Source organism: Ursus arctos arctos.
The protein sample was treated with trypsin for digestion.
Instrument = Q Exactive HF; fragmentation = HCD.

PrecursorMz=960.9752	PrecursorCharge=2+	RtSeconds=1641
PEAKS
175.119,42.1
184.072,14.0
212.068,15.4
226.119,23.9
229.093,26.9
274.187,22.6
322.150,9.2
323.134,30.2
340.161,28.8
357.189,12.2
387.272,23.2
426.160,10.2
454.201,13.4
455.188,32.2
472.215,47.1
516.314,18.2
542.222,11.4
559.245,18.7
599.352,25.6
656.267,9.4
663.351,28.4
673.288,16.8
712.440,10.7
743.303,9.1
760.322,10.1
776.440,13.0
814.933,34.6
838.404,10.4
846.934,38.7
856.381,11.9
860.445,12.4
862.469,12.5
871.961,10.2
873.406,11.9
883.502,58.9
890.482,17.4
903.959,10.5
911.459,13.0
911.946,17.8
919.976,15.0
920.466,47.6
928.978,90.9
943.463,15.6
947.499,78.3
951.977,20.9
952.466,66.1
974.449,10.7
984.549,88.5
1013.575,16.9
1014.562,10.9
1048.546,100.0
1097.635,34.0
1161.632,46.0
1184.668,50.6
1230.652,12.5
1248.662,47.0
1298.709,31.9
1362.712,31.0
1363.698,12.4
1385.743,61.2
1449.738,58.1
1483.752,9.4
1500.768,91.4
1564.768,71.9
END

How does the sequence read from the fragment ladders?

The 2+ precursor at m/z 960.9752 corresponds to a neutral mass of 1919.936 Da.

Series: y; read from: C-terminus; start: water plus a proton (19.018):
y1 175.119: +156.101 = R
y2 274.187: +99.068 = V
y3 387.272: +113.085 = L/I
y4 516.314: +129.042 = E
y5 663.351: +147.037 = M(+15.99)
y6 776.440: +113.089 = L/I
y7 890.482: +114.042 = N
y8 947.499: +57.017 = G
y9 1048.546: +101.047 = T
y10 1161.632: +113.086 = L/I
y11 1248.662: +87.030 = S
y12 1362.712: +114.050 = N
y13 1449.738: +87.026 = S
y14 1564.768: +115.030 = D
How far from the last y ion to MH+? 356.18 = a gap of unknown composition

b ions, from the N-terminus, starting at a proton (1.007):
b2 229.093: +228.086 = possibly M + P, or N + N (order not shown)
b3 357.189: +128.096 = K
b4 472.215: +115.026 = D
b5 559.245: +87.030 = S
b6 673.288: +114.043 = N
b7 760.322: +87.034 = S
b8 873.406: +113.084 = L/I
b9 974.449: +101.043 = T

What the steps support is (228.086 Da)KDSNSLTGNLM(ox)ELVR; they leave the rest open. Each L may be isoleucine.

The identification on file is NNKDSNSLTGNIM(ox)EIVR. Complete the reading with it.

228.086: NN, 228.086 by calculation
Total: 1919.937 Da calculated, 1919.936 Da from the precursor.

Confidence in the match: 99%
Peak labels:
175.119,y1
212.068,b2-NH3
229.093,b2
274.187,y2
340.161,b3-NH3
357.189,b3
387.272,y3
454.201,b4-H2O
455.188,b4-NH3
472.215,b4
516.314,y4
542.222,b5-NH3
559.245,b5
599.352,y5-CH4SO
656.267,b6-NH3
663.351,y5
673.288,b6
712.440,y6-CH4SO
743.303,b7-NH3
760.322,b7
776.440,y6
814.933,y15-CH4SO^2
846.934,y15^2
856.381,b8-NH3
871.961,y16-CH4SO^2
873.406,b8
883.502,y8-CH4SO
890.482,y7
903.959,y16^2
928.978,precursor-CH4SO^2
947.499,y8
951.977,precursor-H2O^2
952.466,precursor-NH3^2
974.449,b9
984.549,y9-CH4SO
1048.546,y9
1097.635,y10-CH4SO
1161.632,y10
1184.668,y11-CH4SO
1230.652,y11-H2O
1248.662,y11
1298.709,y12-CH4SO
1362.712,y12
1385.743,y13-CH4SO
1449.738,y13
1500.768,y14-CH4SO
1564.768,y14